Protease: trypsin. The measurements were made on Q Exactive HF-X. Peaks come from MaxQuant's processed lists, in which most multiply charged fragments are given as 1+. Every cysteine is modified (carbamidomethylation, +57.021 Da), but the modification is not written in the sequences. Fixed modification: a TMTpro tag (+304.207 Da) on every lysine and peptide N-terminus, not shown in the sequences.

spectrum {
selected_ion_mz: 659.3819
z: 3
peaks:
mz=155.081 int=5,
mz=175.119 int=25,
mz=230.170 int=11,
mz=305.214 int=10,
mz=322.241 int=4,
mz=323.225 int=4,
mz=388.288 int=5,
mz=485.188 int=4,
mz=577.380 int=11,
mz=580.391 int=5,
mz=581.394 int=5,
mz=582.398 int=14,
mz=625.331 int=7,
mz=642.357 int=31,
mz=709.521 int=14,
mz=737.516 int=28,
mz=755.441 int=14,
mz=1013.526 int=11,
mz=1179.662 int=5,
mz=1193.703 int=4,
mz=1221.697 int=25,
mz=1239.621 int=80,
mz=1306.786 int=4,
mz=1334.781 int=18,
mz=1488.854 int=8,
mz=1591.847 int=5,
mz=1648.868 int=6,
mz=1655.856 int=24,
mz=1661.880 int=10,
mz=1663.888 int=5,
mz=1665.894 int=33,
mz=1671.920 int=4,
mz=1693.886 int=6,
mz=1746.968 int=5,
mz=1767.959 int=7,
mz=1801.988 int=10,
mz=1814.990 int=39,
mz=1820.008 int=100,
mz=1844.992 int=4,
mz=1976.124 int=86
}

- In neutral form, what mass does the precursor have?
  1975.124 Da = 3 × (m/z − 1.00728).

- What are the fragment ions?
  y1 = 175.119 | y6 = 642.357 | y7 = 755.441 | y9 = 1013.526 | y11 = 1239.621 | b1 = 737.516 | b5 = 1221.697 | b6 = 1334.781 | b8 = 1488.854 | y6-NH3 = 625.331 | a1 = 709.521 | a5 = 1193.703 | a6 = 1306.786 | precursor = 1976.124 | internal PEEE = 485.188 | intact tag = 305.214

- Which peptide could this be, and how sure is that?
  KPEEEIPGIAER - secure, 99%

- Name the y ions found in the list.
  y1, y6, y7, y9 and y11.

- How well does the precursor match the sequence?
  The error is +0.2 ppm relative to the theoretical m/z of 659.3818.

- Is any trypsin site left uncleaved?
  None were missed.